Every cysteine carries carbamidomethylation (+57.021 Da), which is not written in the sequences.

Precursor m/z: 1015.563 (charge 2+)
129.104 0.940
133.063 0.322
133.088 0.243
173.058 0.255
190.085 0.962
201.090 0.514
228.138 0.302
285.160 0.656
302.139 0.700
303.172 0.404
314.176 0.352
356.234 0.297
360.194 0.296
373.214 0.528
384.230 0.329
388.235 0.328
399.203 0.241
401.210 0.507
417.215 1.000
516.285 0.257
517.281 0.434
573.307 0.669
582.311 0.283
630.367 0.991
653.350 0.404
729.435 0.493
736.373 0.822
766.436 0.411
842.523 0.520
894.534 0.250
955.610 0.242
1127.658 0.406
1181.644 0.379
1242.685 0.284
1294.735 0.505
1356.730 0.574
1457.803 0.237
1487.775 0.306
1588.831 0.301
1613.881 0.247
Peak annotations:
y1 +N	133.063
y2 +G	190.085
y3 +L	303.172
y4 +G	360.194
y5 +G	417.215
y6 +V	516.285
y7 +G	573.307
y8 +Y	736.373
b3 +VSD	302.139
b4 +V	401.210
b11	1181.644
b12 +I	1294.735
b13 +Y	1457.803
b15 +GV	1613.881
y2-NH3	173.058
y3-H2O	285.160
a4	373.214
int(GGL)	228.138
int(PGQWL)	582.311
int(PGQWLA)	653.350
Shortlist:
- VSDVKPGQWLAIYGVGGLGN [90%]
Molecular formula: C93H144N24O27
Bonds covered: 11 of 19
Measured neutral mass: 2029.111 Da

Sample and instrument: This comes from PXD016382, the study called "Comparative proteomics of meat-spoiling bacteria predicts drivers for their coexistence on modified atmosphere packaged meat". Sample details: material: bacterial cells; medium: meat simulation medium; time: exponential growth phase. The proteins were cleaved with trypsin. Acquisition details: instrument Q Exactive HF-X, fragmentation HCD.